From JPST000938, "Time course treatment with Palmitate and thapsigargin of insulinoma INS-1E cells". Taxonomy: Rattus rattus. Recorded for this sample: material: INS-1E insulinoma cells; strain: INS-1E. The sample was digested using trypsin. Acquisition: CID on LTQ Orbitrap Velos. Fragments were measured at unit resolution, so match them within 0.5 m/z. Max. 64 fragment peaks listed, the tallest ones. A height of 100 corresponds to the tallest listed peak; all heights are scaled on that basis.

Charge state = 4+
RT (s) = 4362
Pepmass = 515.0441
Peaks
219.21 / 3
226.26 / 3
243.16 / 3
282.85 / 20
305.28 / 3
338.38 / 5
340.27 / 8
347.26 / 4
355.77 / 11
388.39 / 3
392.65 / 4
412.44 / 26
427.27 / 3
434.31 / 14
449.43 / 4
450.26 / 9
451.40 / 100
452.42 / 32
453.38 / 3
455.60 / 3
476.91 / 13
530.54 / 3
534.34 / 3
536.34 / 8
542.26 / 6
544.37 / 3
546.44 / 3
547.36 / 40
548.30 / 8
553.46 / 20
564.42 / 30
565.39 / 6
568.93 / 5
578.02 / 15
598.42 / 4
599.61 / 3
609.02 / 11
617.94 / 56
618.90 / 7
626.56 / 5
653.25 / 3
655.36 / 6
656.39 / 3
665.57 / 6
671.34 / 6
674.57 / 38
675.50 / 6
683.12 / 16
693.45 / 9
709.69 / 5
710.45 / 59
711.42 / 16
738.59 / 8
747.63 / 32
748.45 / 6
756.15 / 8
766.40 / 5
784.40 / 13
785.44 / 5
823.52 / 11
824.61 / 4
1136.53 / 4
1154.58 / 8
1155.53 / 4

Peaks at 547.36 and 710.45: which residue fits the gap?
The residue matching the gap of 163.09 is tyrosine (Y), residue mass 163.06.

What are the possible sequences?
[iTRAQ8plex]-ELYLEDSPLELK[iTRAQ8plex]
Assignment confidence: near certain

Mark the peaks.
* 451.40 = y1
* 710.45 = b3
* 617.94 = y8²⁺
* 547.36 = b2
* 674.57 = y9²⁺
* 747.63 = b10²⁺
* 452.42 = y1 isotope
* 564.42 = y2
* 412.44 = b4²⁺
* 282.85 = y2²⁺
* 553.46 = y7²⁺
* 683.12 = b9²⁺
* 711.42 = b3 isotope
* 578.02 = b7²⁺
* 434.31 = b1
* 476.91 = b5²⁺
* 823.52 = b4
* 609.02 = y8-H2O²⁺
* 355.77 = b3²⁺
* 693.45 = y3
* 756.15 = y10²⁺
* 548.30 = b2 isotope
* 1154.58 = b7
* 565.39 = y2 isotope
* 824.61 = b4 isotope
* 1155.53 = b7 isotope
* 347.26 = y3²⁺
* 226.26 = y1²⁺
* 534.34 = b6²⁺
* 546.44 = y2-H2O

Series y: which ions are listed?
y1, y2, y3, y7, y8, y9 and y10.